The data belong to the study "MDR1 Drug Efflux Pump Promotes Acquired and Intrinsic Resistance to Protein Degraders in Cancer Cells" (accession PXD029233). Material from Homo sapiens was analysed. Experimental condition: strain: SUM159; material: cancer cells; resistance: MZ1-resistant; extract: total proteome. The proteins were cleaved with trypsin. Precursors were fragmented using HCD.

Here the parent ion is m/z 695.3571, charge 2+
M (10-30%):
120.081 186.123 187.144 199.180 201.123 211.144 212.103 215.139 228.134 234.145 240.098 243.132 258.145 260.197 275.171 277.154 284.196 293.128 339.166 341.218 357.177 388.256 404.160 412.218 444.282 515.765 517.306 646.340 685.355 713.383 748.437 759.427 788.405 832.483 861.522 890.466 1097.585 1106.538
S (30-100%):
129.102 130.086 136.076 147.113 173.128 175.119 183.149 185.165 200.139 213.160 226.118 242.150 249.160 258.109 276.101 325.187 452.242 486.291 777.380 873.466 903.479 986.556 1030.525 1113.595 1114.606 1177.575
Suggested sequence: AGM[Oxidation]QLNLEELQK
Probability correct: 99%
Calculated monoisotopic mass: 1388.6970 Da; Matched intensity: 27%; Cleavages seen: 8 of 11; Organism: Homo sapiens; Measured neutral mass: 1388.700 Da; Residues whose order the peaks leave open: A1-M3
Fragment matches:
129.102: y1-H2O
130.086: y1-NH3
147.113: y1
212.103: b3-CH4SO
258.145: y2-NH3
275.171: y2
276.101: b3
339.166: internal NLE-H2O
341.218: internal LNL
357.177: internal NLE
388.256: y3
404.160: b4
646.340: y5
759.427: y6
873.466: y7
986.556: y8
1097.585: y9-NH3
1114.606: y9
Probable co-eluting peptide: VIASELGSM[Oxidation]PELK, 2+, precursor 695.37. Ions: b2 213.160, y2 260.197, b3 284.196, y4 486.291, y7 777.380, y8 890.466, y10 1106.538, y11 1177.575